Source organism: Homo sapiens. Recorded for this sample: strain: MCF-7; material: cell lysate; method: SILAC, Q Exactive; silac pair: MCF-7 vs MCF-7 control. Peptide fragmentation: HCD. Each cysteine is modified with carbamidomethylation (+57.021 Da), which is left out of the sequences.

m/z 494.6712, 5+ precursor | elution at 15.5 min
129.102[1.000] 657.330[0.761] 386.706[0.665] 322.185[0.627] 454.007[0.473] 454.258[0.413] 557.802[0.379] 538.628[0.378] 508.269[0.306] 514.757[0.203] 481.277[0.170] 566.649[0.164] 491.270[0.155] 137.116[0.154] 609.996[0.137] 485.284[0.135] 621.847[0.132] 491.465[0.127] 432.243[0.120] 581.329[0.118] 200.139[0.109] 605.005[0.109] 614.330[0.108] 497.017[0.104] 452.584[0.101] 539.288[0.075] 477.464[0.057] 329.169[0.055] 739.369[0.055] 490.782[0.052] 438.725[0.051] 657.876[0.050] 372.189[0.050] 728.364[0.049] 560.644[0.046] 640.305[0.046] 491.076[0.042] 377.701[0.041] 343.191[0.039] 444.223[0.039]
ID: RKAEGDAKGDKAKVKDEPQRRS
Estimated confidence: 0.99
Elemental formula: C101H177N37O35 | Precursor mass error: -0.5 ppm | Cleavages seen: 11 of 21 | Taxon: Homo sapiens | Observed mass: 2468.320 Da | Order not shown by the fragments: R1-E4, G5-D6, G9-D10, K11-A12, P18-S22
Interpreted peaks:
b6: 657.33
y6++: 386.71
y5++: 322.19
y9++: 557.80
y14+++: 538.63
y8++: 508.27
b10++: 514.76
y12+++: 481.28
b16+++: 566.65
precursor-NH3^5: 491.27
b4: 485.28
y10++: 621.85
y15+++: 581.33
int. KA: 200.14
y16+++: 605.01
b12++: 614.33
b13+++: 452.58
b6++: 329.17
int. GDAK: 372.19
b7: 728.36
b6-NH3: 640.31
precursor-H2O^5: 491.08
y6-H2O++: 377.70
y7++: 444.22